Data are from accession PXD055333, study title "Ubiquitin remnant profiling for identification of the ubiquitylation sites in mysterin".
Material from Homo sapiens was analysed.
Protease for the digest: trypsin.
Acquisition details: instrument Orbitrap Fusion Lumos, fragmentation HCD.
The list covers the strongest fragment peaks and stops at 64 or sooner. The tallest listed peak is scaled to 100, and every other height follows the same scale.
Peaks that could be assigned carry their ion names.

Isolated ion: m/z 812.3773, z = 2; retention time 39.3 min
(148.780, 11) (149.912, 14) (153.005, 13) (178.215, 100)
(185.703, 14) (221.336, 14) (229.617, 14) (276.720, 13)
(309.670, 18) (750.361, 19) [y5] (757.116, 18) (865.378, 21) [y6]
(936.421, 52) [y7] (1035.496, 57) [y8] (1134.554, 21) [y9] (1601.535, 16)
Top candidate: ATEGMVVADK[+114.0429]NC[+57.0215]SK
Conf.: 0.80
Also possible: ATEGMVVADKNC[+57.0215]SK[+114.0429], probability 0.05